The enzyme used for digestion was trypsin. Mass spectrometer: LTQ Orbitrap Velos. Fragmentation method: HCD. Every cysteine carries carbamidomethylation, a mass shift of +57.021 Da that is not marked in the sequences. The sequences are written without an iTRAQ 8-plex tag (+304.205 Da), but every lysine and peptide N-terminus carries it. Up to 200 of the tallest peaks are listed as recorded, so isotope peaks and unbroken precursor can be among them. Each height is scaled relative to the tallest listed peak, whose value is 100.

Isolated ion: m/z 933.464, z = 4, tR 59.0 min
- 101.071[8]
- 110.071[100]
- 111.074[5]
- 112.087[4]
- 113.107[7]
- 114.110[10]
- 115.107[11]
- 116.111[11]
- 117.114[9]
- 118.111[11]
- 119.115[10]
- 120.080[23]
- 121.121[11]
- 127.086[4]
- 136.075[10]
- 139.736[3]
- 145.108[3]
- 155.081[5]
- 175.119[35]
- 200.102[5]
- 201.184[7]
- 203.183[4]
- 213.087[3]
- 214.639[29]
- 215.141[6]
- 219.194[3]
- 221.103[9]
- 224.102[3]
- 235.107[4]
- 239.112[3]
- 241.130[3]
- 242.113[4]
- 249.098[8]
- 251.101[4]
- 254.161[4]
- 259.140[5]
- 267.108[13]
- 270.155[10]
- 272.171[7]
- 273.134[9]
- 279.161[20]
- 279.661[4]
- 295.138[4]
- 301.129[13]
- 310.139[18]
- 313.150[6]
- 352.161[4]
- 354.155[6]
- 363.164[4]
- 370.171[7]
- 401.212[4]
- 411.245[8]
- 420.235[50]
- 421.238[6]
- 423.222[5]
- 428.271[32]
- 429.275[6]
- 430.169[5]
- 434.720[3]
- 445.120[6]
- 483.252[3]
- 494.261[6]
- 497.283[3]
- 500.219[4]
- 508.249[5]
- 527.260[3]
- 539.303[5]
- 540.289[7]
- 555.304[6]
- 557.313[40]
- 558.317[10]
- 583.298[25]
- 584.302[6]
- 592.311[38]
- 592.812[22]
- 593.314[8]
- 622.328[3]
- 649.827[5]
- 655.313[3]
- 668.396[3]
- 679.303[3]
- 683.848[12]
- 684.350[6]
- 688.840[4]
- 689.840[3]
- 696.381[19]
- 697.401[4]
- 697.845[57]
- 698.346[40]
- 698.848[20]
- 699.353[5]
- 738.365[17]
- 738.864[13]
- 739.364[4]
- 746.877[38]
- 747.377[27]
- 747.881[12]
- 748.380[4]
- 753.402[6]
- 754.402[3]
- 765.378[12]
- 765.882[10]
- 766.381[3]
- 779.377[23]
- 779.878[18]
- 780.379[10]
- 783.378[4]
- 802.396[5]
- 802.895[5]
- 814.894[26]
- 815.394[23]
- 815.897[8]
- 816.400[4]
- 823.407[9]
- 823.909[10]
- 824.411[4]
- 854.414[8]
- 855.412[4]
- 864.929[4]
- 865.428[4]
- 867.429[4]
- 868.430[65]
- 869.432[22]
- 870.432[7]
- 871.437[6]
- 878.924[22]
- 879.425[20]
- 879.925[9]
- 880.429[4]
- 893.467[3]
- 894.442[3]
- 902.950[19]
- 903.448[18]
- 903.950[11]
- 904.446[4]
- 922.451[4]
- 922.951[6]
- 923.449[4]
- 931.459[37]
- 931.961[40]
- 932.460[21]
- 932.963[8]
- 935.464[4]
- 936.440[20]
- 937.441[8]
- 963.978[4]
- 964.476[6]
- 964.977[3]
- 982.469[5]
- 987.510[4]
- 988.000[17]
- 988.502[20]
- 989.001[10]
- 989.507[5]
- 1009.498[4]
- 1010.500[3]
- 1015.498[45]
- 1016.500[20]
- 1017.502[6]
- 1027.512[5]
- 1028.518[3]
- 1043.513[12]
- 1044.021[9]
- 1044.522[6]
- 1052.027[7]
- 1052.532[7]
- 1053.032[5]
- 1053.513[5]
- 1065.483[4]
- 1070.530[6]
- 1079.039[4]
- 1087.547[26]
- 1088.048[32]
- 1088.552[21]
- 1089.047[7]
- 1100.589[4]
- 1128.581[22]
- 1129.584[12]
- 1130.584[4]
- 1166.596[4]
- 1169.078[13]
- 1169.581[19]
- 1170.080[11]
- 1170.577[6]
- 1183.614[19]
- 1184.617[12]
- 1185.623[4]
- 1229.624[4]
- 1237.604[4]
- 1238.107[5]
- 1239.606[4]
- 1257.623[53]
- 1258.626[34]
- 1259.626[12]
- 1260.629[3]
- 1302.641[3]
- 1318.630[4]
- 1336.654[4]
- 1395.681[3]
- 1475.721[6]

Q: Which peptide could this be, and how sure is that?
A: DYLGDFIEHYAQLGPSQPPDLAQAQDEPRR
How sure: firm, 99%

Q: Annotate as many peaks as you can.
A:
  101.071 imm(Q)
  110.071 imm(H)
  111.074 imm(H) 13C
  112.087 imm(R-NH3)
  113.107 reporter ion
  114.110 reporter ion
  115.107 reporter ion
  116.111 reporter ion
  117.114 reporter ion
  118.111 reporter ion
  119.115 reporter ion
  121.121 reporter ion
  127.086 internal GP-CO
  136.075 imm(Y)
  155.081 internal GP
  175.119 y1
  200.102 internal AQ
  213.087 internal PD
  214.639 y3 2+
  215.141 y3 2+ 13C
  224.102 internal GPS-H2O
  235.107 internal YA
  239.112 internal EH-CO
  242.113 internal GPS
  249.098 internal EH-H2O
  254.161 internal PR
  267.108 internal EH
  270.155 y4-H2O 2+
  273.134 internal HY-CO
  279.161 y4 2+
  279.661 y4 2+ 13C
  295.138 internal PSQ-H2O
  301.129 internal HY
  310.139 internal PPD
  313.150 internal PSQ
  363.164 internal YAQ
  370.171 internal GPSQ
  411.245 y3-NH3
  420.235 b1
  421.238 b1 13C
  423.222 internal PPDL
  428.271 y3
  429.275 y3 13C
  430.169 internal EHY
  494.261 internal PPDLA
  500.219 internal HYAQ
  527.260 y9-NH3 2+
  539.303 y4-H2O
  540.289 y4-NH3
  555.304 a2
  557.313 y4
  558.317 y4 13C
  583.298 b2
  584.302 b2 13C
  592.311 y10 2+
  592.812 y10 2+ 13C
  593.314 y10 2+ 13C2
  649.827 y11 2+
  655.313 y5-NH3
  668.396 a3
  688.840 b9-H2O 2+
  696.381 b3
  697.845 b9 2+
  698.346 b9 2+ 13C
  698.848 b9 2+ 13C2
  699.353 b9 2+ 13C3
  738.365 y13-NH3 2+
  738.864 y13-NH3 2+ 13C
  739.364 y13-NH3 2+ 13C2
  746.877 y13 2+
  747.377 y13 2+ 13C
  747.881 y13 2+ 13C2
  748.380 y13 2+ 13C3
  753.402 b4
  754.402 b4 13C
  779.377 b10 2+
  779.878 b10 2+ 13C
  780.379 b10 2+ 13C2
  783.378 y6-NH3
  802.396 y14-NH3 2+
  802.895 y14-NH3 2+ 13C
  814.894 b11 2+
  815.394 b11 2+ 13C
  815.897 b11 2+ 13C2
  816.400 b11 2+ 13C3
  854.414 y15 2+
  868.430 b5
  869.432 b5 13C
  870.432 b5 13C2
  871.437 b5 13C3
  878.924 b12 2+
  879.425 b12 2+ 13C
  879.925 b12 2+ 13C2
  880.429 b12 2+ 13C3
  894.442 y16-NH3 2+
  902.950 y16 2+
  903.448 y16 2+ 13C
  903.950 y16 2+ 13C2
  904.446 y16 2+ 13C3
  922.451 y17-H2O 2+
  922.951 y17-NH3 2+
  923.449 y17-NH3 2+ 13C
  931.459 y17 2+
  931.961 y17 2+ 13C
  932.460 y17 2+ 13C2
  932.963 y17 2+ 13C3
  935.464 b13 2+
  963.978 b14 2+
  964.476 b14 2+ 13C
  964.977 b14 2+ 13C2
  982.469 y8-NH3
  987.510 a6
  988.000 y18 2+
  988.502 y18 2+ 13C
  989.001 y18 2+ 13C2
  989.507 y18 2+ 13C3
  1015.498 b6
  1016.500 b6 13C
  1017.502 b6 13C2
  1043.513 y19-NH3 2+
  1044.021 y19-NH3 2+ 13C
  1044.522 y19-NH3 2+ 13C2
  1052.027 y19 2+
  1052.532 y19 2+ 13C
  1053.032 y19 2+ 13C2
  1070.530 y9
  1079.039 y20-NH3 2+
  1087.547 y20 2+
  1088.048 y20 2+ 13C
  1088.552 y20 2+ 13C2
  1089.047 y20 2+ 13C3
  1100.589 a7
  1128.581 b7
  1129.584 b7 13C
  1130.584 b7 13C2
  1166.596 y10-NH3
  1169.078 y21 2+
  1169.581 y21 2+ 13C
  1170.080 y21 2+ 13C2
  1170.577 y21 2+ 13C3
  1183.614 y10
  1184.617 y10 13C
  1185.623 y10 13C2
  1229.624 a8
  1237.604 y22 2+
  1238.107 y22 2+ 13C
  1239.606 b8-H2O
  1257.623 b8
  1258.626 b8 13C
  1259.626 b8 13C2
  1260.629 b8 13C3
  1395.681 y12
  1475.721 y13-NH3

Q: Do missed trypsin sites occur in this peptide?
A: Cleavage did not occur after R29; the total is 1.

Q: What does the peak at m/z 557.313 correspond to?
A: m/z 557.313 is labelled y4, which refers to the last 4 residues (EPRR), charge 1+.

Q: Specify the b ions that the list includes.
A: b1, b2, b3, b4, b5, b6, b7, b8, b9, b10, b11, b12, b13 and b14.